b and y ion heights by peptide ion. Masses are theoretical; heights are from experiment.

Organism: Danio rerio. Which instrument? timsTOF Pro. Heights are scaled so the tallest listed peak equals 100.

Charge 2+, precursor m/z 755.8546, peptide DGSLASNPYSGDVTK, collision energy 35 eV
260.088,10 b3+
347.229,25 y3+
373.172,52 b4+
444.209,96 b5+
462.256,54 y4+
519.277,28 y5+
531.241,32 b6+
606.309,49 y6+
645.284,35 b7+
742.337,65 b8+
769.373,45 y7+
866.425,100 y8+
905.400,11 b9+
980.468,20 y9+
1067.500,24 y10+
1138.537,19 y11+
1164.480,9 b12+

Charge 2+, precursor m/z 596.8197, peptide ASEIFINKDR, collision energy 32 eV
288.119,35 b3+
290.146,7 y2+
401.203,15 b4+
418.241,15 y3+
532.284,43 y4+
548.271,11 b5+
645.368,62 y5+
661.356,4 b6+
775.398,5 b7+
792.436,100 y6+
903.493,1 b8+
905.520,22 y7+
1018.520,4 b9+
1034.563,6 y8+
1121.595,1 y9+

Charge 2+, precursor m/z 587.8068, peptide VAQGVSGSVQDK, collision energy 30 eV
299.171,63 b3+
356.193,27 b4+
390.198,38 y3+
455.261,19 b5+
489.267,50 y4+
542.293,18 b6+
576.299,53 y5+
633.320,7 y6+
720.352,100 y7+
819.421,35 y8+
876.442,21 y9+
1004.501,15 y10+
1075.538,18 y11+

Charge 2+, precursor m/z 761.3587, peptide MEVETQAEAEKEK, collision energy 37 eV
261.090,100 b2+
360.159,48 b3+
404.250,37 y3+
489.201,36 b4+
533.293,37 y4+
590.249,24 b5+
604.330,31 y5+
718.308,39 b6+
733.373,67 y6+
789.345,31 b7+
804.410,40 y7+
918.387,35 b8+
932.468,33 y8+
1033.516,9 y9+
1162.559,19 y10+
1246.562,22 b11+
1261.627,33 y11+

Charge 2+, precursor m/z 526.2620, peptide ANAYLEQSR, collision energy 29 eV
186.087,4 b2+
257.124,14 b3+
262.151,5 y2+
390.210,29 y3+
420.188,5 b4+
519.252,9 y4+
533.272,5 b5+
632.336,100 y5+
795.400,93 y6+
866.437,45 y7+
877.405,3 b8+
980.480,5 y8+

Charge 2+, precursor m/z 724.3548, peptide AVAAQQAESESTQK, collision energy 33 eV
242.150,43 b3+
275.171,50 y2+
313.187,71 b4+
376.219,65 y3+
441.246,41 b5+
463.251,71 y4+
569.304,69 b6+
592.294,68 y5+
640.341,13 b7+
679.326,100 y6+
769.384,28 b8+
808.368,71 y7+
879.405,65 y8+
1007.464,31 y9+
1135.523,13 y10+
1206.560,35 y11+
1277.597,13 y12+

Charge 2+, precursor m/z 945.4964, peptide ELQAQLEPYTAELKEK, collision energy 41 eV
371.193,100 b3+
404.250,70 y3+
442.230,45 b4+
517.334,75 y4+
570.288,82 b5+
646.377,14 y5+
683.372,68 b6+
717.414,28 y6+
812.415,42 b7+
818.462,68 y7+
981.525,13 y8+
1072.531,28 b9+
1078.578,55 y9+
1207.620,15 y10+
1244.616,13 b11+
1320.705,32 y11+
1519.800,31 y13+

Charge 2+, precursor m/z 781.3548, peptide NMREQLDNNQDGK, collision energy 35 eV
204.134,21 y2+
319.161,100 y3+
402.192,67 b3+
447.220,85 y4+
561.263,44 y5+
659.293,67 b5+
675.306,54 y6+
772.377,21 b6+
790.333,69 y7+
887.404,98 b7+
1001.447,88 b8+
1031.475,58 y9+
1115.490,54 b9+